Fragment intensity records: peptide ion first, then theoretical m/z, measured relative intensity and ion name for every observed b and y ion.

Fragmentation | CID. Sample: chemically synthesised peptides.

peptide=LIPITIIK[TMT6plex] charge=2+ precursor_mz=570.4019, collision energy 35
376.2757: 7 "y1+"
457.3178: 100 "y6++"
489.3598: 14 "y2+"
538.3599: 3 "b5+"
602.4438: 3 "y3+"
651.4440: 6 "b6+"
703.4915: 6 "y4+"
764.5280: 2 "b7+"
913.6284: 2 "y6+"

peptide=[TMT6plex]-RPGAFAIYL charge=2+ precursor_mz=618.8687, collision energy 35
295.1652: 17 "y2+"
379.7292: 5 "b5++"
386.2713: 7 "b1+"
415.2477: 28 "b6++"
471.7898: 100 "b7++"
479.2864: 1 "y4+"
553.3214: 97 "b8++"
611.3827: 2 "b4+"
758.4510: 4 "b5+"
829.4882: 22 "b6+"
851.4662: 6 "y8+"
942.5723: 54 "b7+"
1105.6356: 4 "b8+"

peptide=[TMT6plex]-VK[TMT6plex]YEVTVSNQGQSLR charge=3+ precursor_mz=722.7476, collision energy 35
288.2030: 2 "y2+"
329.2386: 10 "b1+"
343.7519: 13 "b2++"
375.2350: 6 "y3+"
401.7119: 1 "y7++"
425.2836: 13 "b3++"
445.2279: 1 "y8++"
489.8049: 100 "b4++"
494.7621: 1 "y9++"
503.2936: 5 "y4+"
539.3391: 53 "b5++"
545.2860: 5 "y10++"
560.3151: 21 "y5+"
589.8629: 100 "b6++"
639.3971: 56 "b7++"
659.3415: 8 "y12++"
682.9131: 24 "b8++"
686.4965: 9 "b2+"
688.3737: 18 "y6+"
739.9346: 11 "b9++"
740.8732: 13 "y13++"
802.4166: 23 "y7+"
803.9639: 24 "b10++"
832.4746: 9 "b11++"
849.5599: 2 "b3+"
889.4486: 78 "y8+"
896.5039: 18 "b12++"
919.5021: 30 "y14++"
940.0199: 8 "b13++"
978.6024: 9 "b4+"
988.5170: 33 "y9+"
996.5620: 21 "b14++"
1077.6709: 6 "b5+"
1089.5647: 33 "y10+"
1178.7185: 5 "b6+"
1188.6332: 23 "y11+"
1277.7870: 3 "b7+"
1317.6757: 5 "y12+"
1364.8190: 1 "b8+"
1478.8619: 1 "b9+"
1480.7390: 5 "y13+"

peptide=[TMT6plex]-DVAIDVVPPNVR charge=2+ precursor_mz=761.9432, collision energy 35
274.1874: 2 "y2+"
345.1971: 31 "b1+"
444.2656: 23 "b2+"
485.2831: 4 "y4+"
515.3027: 37 "b3+"
582.3358: 80 "y5+"
628.3867: 23 "b4+"
681.4042: 21 "y6+"
743.4137: 100 "b5+"
780.4727: 90 "y7+"
842.4821: 55 "b6+"
895.4996: 42 "y8+"
941.5505: 76 "b7+"
1008.5837: 24 "y9+"
1038.6033: 1 "b8+"
1079.6207: 30 "y10+"
1178.6892: 19 "y11+"
1249.6990: 1 "b10+"
1348.7673: 3 "b11+"

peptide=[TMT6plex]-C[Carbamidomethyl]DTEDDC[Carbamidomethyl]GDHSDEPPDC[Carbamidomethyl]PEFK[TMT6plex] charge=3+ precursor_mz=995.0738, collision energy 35
376.2757: 4 "y1+"
505.2278: 8 "b2+"
523.3442: 7 "y2+"
561.2786: 3 "y7++"
606.2755: 1 "b3+"
609.8049: 47 "y8++"
652.3867: 2 "y3+"
717.7586: 9 "b10++"
735.3181: 3 "b4+"
749.4395: 22 "y4+"
761.2746: 9 "b11++"
818.7881: 45 "b12++"
843.8852: 6 "y12++"
850.3450: 17 "b5+"
883.3094: 100 "b13++"
901.3987: 2 "y13++"
909.4702: 43 "y5+"
929.9094: 2 "y14++"
931.8358: 22 "b14++"
965.3719: 21 "b6+"
980.3621: 2 "b15++"
1009.9247: 5 "y15++"
1024.4971: 3 "y6+"
1037.8756: 35 "b16++"
1067.4382: 6 "y16++"
1117.8910: 10 "b17++"
1121.5498: 12 "y7+"
1125.4026: 4 "b7+"
1182.4241: 2 "b8+"
1218.6027: 64 "y8+"
1230.9386: 6 "b19++"
1239.9968: 4 "y19++"
1297.4510: 19 "b9+"
1304.4728: 3 "b20++"
1347.6453: 7 "y9+"
1434.5099: 3 "b10+"
1462.6721: 4 "y10+"
1549.7042: 3 "y11+"
1636.5688: 3 "b12+"
1765.6115: 9 "b13+"

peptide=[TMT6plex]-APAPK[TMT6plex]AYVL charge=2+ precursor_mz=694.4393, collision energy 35
231.1703: 2 "y2+"
301.2073: 37 "b1+"
398.2601: 2 "b2+"
460.2943: 4 "y6++"
462.3076: 8 "b5++"
465.2708: 1 "y4+"
469.2972: 10 "b3+"
497.8261: 17 "b6++"
544.3393: 16 "y8++"
579.3578: 72 "b7++"
628.8920: 100 "b8++"
822.5287: 1 "y5+"
919.5814: 23 "y6+"
990.6185: 3 "y7+"
1087.6713: 82 "y8+"